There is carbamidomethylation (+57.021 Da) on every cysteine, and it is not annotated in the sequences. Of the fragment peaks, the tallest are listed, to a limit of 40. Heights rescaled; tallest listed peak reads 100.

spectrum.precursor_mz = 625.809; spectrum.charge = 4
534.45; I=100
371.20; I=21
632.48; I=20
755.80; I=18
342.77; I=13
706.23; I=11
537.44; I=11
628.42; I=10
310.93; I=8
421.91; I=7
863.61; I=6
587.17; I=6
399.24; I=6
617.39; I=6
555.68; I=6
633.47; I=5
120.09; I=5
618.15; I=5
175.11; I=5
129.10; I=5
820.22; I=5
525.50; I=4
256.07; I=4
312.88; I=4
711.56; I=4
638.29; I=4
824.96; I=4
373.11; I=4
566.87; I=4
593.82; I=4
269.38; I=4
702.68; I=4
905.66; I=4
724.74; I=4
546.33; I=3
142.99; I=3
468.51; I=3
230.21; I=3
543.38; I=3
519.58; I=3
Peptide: RVDPCM(+15.99)SEVFPWDKIPAAHTK
Estimated confidence: 99%
Close rivals: none
PTMs: oxidation on M6 | Backbone bonds with an ion: 7 of 20 | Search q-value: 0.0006 | Protein: Alcohol dehydrogenase (adhA, Q49134) | Species: Methylorubrum extorquens | Precursor neutral mass: 2499.207 Da
Assigned peaks:
120.09,F immonium
230.21,y2-H2O
256.07,b2
371.20,b3
628.42,b5
632.48,y11(2+)
706.23,y12(2+) or b18(3+)
755.80,y13(2+)
820.22,y14(2+)
863.61,y15(2+)

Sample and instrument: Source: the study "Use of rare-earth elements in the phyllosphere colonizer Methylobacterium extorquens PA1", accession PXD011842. Species sampled: Methylorubrum extorquens PA1. The sample: strain: PA1; material: bacterial cells. Proteins were digested with trypsin. Which instrument and fragmentation? Orbitrap Fusion and HCD. Expect fragment mass errors of up to 0.5 m/z.